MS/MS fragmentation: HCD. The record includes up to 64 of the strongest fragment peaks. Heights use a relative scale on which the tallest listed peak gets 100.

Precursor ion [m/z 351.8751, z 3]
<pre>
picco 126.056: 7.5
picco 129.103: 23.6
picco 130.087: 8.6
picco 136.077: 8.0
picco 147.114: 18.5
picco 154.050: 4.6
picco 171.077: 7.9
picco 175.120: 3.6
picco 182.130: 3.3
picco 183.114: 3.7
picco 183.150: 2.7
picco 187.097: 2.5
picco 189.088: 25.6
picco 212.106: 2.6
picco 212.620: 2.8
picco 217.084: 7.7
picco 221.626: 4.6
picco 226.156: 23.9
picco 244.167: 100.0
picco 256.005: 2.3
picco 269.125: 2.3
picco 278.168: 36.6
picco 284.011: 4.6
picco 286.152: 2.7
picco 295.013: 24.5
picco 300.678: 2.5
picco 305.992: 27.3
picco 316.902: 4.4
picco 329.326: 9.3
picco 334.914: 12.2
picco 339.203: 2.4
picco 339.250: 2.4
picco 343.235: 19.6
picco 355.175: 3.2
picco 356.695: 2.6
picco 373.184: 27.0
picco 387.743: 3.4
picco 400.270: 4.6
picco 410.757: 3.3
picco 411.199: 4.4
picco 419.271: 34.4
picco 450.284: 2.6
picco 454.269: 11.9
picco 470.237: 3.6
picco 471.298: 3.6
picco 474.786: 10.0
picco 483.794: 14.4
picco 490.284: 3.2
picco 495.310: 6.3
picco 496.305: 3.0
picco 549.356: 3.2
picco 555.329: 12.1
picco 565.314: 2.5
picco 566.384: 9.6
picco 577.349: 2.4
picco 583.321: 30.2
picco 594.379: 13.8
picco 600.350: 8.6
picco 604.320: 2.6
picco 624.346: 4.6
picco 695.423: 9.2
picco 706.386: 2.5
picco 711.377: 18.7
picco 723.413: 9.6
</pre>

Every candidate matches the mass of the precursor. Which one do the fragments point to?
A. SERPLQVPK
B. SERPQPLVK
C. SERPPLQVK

Candidate A. Matched b and y ions stand at 12 for A, 7 for B and 8 for C.

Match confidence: firm
Assignments:
129.103  y1-H2O
130.087  y1-NH3
147.114  y1
187.097  b3++
189.088  a2
217.084  b2
226.156  y2-H2O
244.167  y2
286.152  int(ER)
339.203  int(PLQ)
343.235  y3
355.175  b3-H2O
373.184  b3
410.757  y7-NH3++
419.271  y7++
454.269  y4-NH3
470.237  b4
471.298  y4
474.786  y8-H2O++
483.794  y8++
495.310  int(RPLQ)
555.329  a5
565.314  b5-H2O
583.321  b5
711.377  b6